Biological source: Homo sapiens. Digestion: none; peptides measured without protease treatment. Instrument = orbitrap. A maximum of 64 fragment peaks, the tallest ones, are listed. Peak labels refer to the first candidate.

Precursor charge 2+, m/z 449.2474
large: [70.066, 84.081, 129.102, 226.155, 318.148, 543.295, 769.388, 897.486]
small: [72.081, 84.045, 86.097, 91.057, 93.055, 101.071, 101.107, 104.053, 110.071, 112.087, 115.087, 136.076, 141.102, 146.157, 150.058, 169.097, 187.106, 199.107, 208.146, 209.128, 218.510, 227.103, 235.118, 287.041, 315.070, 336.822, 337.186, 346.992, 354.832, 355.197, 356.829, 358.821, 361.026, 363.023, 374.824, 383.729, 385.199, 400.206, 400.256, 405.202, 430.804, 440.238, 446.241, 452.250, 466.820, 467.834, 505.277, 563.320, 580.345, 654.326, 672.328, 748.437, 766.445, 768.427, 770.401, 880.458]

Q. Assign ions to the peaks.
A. 150.058 y(1) +M | 318.148 y(3) +PA | 446.241 y(4) +K | 543.295 y(5) +P | 769.388 y(7) +PE | 385.199 y(7)²⁺ | 226.155 b(2) +KP | 355.197 b(3) +E | 452.250 b(4) +P | 580.345 b(5) +K | 748.437 b(7) +PA | 654.326 y(6)-H2O | 208.146 b(2)-H2O | 209.128 b(2)-NH3 | 337.186 b(3)-H2O | 563.320 b(5)-NH3 | 101.107 a(1) | 440.238 precursor-H2O²⁺ | 897.486 precursor | 70.066 Imm-P | 84.045 Imm-E-H2O | 84.081 Imm-K-NH3 | 104.053 Imm-M

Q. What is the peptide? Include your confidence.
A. KPEPKPAM
Confidence in the match: 99%

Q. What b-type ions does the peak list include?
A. b2, b3, b4, b5 and b7.

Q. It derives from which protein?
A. Ras-related protein Rab-33B (RAB33B, Q9H082), residues 218 to 225.